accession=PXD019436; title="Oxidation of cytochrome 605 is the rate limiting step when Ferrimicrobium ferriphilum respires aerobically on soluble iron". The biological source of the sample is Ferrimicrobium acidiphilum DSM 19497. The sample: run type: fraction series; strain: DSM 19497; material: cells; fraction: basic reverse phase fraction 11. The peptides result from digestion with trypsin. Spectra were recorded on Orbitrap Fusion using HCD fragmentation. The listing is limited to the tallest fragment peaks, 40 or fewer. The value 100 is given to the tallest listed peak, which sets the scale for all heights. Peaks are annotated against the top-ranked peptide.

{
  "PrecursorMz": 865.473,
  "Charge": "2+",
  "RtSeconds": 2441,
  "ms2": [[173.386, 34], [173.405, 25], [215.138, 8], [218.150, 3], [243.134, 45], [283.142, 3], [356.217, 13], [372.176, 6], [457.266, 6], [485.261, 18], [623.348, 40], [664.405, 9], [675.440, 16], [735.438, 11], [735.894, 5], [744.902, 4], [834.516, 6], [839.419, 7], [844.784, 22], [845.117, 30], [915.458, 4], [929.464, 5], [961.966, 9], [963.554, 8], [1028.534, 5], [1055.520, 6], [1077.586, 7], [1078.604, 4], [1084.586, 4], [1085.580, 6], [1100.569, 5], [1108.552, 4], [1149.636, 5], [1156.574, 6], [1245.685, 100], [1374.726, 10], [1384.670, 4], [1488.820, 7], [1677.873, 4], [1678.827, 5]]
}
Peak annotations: y2 (218.150), y6 (664.405), y7 (735.438), y8 (834.516), y9 (963.554), y10 (1077.586), y12 (1245.685), y12++ (623.348), y13 (1374.726), b2 (243.134), b3 (356.217), b4 (485.261), y14-NH3++ (735.894), a2 (215.138), a4 (457.266), PAN internal (283.142), ELE internal (372.176)
Sequence: LELEPANEVAGYLLAK (confidence 99%)
Modifications: none | Theoretical neutral mass: 1728.9298 Da | Bond coverage: 9 of 15 | From protein: Thioredoxin (trxA1, A0A0D8FWZ9) | Organism: Ferrimicrobium acidiphilum | Order not fixed by the main ion series: L1-E2, P5-A6, G11-L14, A15-K16